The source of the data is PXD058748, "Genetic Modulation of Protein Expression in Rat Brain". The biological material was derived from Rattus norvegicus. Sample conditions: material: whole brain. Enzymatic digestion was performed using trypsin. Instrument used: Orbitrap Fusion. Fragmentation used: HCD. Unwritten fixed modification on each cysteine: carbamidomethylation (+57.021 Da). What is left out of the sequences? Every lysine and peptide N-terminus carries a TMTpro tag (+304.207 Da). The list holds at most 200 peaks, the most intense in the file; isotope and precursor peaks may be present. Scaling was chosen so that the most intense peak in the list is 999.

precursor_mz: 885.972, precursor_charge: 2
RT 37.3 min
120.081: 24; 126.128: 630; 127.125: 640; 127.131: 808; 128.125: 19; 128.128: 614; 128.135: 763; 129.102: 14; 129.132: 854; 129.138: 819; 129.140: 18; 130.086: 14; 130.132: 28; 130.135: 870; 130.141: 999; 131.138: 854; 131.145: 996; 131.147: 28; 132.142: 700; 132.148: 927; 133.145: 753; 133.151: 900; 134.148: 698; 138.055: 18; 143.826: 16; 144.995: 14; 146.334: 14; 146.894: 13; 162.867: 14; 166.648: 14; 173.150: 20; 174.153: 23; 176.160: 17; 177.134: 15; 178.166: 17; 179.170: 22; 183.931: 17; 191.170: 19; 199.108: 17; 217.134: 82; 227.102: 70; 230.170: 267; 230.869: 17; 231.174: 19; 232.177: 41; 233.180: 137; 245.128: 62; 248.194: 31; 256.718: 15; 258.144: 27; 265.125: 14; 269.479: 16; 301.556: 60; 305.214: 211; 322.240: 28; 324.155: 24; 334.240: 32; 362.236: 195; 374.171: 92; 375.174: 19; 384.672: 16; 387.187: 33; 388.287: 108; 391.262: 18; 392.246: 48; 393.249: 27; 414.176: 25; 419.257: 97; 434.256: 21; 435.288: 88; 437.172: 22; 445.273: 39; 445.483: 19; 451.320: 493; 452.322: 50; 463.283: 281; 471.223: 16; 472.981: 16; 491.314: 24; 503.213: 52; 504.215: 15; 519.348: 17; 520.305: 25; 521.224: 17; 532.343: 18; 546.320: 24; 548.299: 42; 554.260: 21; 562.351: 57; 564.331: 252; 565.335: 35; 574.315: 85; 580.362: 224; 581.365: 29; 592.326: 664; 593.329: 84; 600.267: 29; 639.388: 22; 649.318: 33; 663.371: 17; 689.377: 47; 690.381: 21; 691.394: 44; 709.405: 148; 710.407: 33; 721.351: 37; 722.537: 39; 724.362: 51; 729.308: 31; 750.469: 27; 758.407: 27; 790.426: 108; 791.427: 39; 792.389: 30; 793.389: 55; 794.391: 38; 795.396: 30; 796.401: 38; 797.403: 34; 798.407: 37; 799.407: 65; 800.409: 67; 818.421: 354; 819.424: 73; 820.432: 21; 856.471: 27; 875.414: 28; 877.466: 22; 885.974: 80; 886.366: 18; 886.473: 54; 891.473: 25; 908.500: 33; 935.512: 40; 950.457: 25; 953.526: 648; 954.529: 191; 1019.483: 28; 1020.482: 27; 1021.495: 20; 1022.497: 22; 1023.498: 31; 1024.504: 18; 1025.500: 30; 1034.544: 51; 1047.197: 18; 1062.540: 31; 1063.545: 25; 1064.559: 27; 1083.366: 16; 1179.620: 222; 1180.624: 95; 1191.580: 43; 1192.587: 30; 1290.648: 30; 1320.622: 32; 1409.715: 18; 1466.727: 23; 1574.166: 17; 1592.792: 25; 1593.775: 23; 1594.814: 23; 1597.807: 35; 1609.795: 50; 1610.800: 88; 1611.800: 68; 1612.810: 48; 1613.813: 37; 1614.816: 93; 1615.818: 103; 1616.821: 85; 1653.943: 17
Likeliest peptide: GTEPEPFEEK, probability 99%
Formula: C67[13C]14H125N13[15N]4O26
Intensity explained: 85%
Measured neutral mass: 1769.929 Da
Stretches of unproven order: none
Peak identities:
130.14: reporter
131.15: reporter
132.15: reporter
133.15: reporter
130.14: reporter
129.13: reporter
131.14: reporter
129.14: reporter
127.13: reporter
128.14: reporter
133.15: reporter
132.14: reporter
134.15: reporter
592.33: b(3)
953.53: y(5)
127.13: reporter
126.13: reporter
128.13: reporter
451.32: y(1)
818.42: b(5)
463.28: b(2)
564.33: a(3)
580.36: y(2)
1179.62: y(7)
305.21: intact tag
362.24: b(1)
954.53: y(5) 13C
709.41: y(3)
790.43: a(5)
1180.62: y(7) 13C
374.17: internal EPF
435.29: a(2)
574.32: b(3)-18
593.33: b(3) 13C
217.13: internal PF-28
885.97: precursor^2
819.42: b(5) 13C
227.10: internal EP
800.41: b(5)-18
245.13: internal PF
562.35: y(2)-18
886.47: precursor^2 13C
503.21: internal EPFE
1034.54: a(7)
452.32: y(1) 13C
689.38: b(4)
691.39: y(3)-18
1191.58: b(8)
935.51: y(5)-18
791.43: a(5) 13C
445.27: b(2)-18
565.34: a(3) 13C
710.41: y(3) 13C
1320.62: b(9)
334.24: a(1)
729.31: internal PEPFEE
1062.54: b(7)
1192.59: b(8) 13C
1290.65: y(8)-18
581.37: y(2) 13C
600.27: internal PEPFE
131.15: reporter
130.13: reporter
856.47: y(4)
1064.56: y(6)-18
1063.55: b(7) 13C
120.08: imm(F)
324.16: internal PEP
877.47: precursor-17^2
820.43: b(5) 13C2
690.38: b(4) 13C
128.13: reporter
375.17: internal EPF 13C
129.14: reporter
1409.72: y(9)
199.11: internal EP-28
471.22: internal PEPF
504.22: internal EPFE 13C